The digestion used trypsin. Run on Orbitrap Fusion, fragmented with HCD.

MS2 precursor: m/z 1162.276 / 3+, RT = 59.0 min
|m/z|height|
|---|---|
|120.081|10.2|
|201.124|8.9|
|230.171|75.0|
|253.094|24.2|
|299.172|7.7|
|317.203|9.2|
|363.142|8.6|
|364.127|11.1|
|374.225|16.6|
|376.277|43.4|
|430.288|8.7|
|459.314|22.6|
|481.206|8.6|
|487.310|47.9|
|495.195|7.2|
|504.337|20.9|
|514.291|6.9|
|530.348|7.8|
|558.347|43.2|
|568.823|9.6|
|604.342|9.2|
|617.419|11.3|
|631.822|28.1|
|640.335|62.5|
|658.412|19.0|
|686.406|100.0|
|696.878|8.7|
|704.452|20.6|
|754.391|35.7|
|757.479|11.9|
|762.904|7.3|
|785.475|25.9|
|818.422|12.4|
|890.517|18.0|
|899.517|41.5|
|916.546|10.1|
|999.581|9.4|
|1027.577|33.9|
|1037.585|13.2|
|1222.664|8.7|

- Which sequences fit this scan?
  (tmt)-SGLAQVNQHDIDQLQSDAINAFGESLQK(tmt)
ID confidence: 0.99

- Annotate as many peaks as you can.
  y1 = 376.277; y2 = 504.337; y3 = 617.419; y4 = 704.452; y6 = 890.517; y7 = 1037.585; y9 = 1222.664; b1 = 317.203; b2 = 374.225; b3 = 487.310; b4 = 558.347; b5 = 686.406; b6 = 785.475; b7 = 899.517; b8 = 1027.577; b10^2+ = 640.335; b11^2+ = 696.878; b12^2+ = 754.391; b13^2+ = 818.422; b10-NH3^2+ = 631.822; a3 = 459.314; a4 = 530.348; a5 = 658.412; a6 = 757.479; a8 = 999.581; SL internal = 201.124; HD internal = 253.094; AQV internal = 299.172; HDID internal = 481.206; NQHD internal = 495.195; immonium F = 120.081; intact tag = 230.171

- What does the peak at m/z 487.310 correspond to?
  The peak at m/z 487.310 comes from b3, that is, the first 3 residues (SGL), charge 1+.

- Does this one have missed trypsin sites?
  Missed cleavages: none.

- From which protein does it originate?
  Nucleoporin 205 (Nup205, A0A8I5ZJ67), residues 1987 to 2014.